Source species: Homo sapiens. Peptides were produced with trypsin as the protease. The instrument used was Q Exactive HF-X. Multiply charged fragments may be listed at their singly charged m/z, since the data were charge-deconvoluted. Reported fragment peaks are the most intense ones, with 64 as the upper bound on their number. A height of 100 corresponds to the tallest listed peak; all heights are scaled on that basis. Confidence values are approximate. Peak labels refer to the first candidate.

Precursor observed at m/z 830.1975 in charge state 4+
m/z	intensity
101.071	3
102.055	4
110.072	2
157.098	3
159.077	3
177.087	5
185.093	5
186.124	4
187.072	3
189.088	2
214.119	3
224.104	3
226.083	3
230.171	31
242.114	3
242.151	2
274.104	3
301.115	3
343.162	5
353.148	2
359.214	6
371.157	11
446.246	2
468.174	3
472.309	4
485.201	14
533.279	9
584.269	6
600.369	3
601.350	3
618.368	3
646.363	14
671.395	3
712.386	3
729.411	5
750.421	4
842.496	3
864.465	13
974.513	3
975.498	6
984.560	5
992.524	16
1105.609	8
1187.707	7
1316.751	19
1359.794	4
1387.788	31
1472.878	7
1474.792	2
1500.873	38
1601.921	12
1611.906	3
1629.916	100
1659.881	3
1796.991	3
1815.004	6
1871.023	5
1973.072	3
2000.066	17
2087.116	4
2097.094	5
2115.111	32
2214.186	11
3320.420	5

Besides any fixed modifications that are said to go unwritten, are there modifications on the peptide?
Yes. To report: a TMT 6/10/11-plex tag on the N-terminus, a TMT 6/10/11-plex tag on K7 and a TMT 6/10/11-plex tag on K21.

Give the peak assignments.
- 101.071: imm Q
- 102.055: imm E
- 157.098: int PS-CO
- 159.077: y2-H2O
- 177.087: y2
- 185.093: int PS
- 186.124: int NV-CO
- 187.072: int GE
- 189.088: int ST
- 214.119: int NV
- 224.104: int PSG-H2O
- 230.171: whole tag
- 242.114: int PSG
- 242.151: int IQ
- 274.104: int SGE
- 301.115: int GEN
- 343.162: int ENV
- 359.214: b1
- 371.157: int EPSG
- 446.246: b2
- 472.309: int NK[TMT6plex]
- 485.201: int PSGEN
- 533.279: b3
- 584.269: int PSGENV
- 600.369: int QNK[TMT6plex]
- 601.350: int NK[TMT6plex]E
- 618.368: a4
- 646.363: b4
- 671.395: int PSK[TMT6plex]E
- 729.411: int QNK[TMT6plex]E
- 750.421: y5
- 864.465: y6
- 974.513: y7-H2O
- 975.498: y7-NH3
- 992.524: y7
- 1105.609: y8
- 1187.707: b7
- 1316.751: b8
- 1359.794: a9
- 1387.788: b9
- 1472.878: a10
- 1500.873: b10
- 1601.921: a11
- 1611.906: b11-H2O
- 1629.916: b11
- 1871.023: b14
- 2000.066: b15
- 2097.094: b16-NH3

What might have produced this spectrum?
[TMT6plex]-ESSLPSK[TMT6plex]EALEPSGENVIQNK[TMT6plex]ESTG
Assignment confidence: 99%

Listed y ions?
y2, y5, y6, y7 and y8.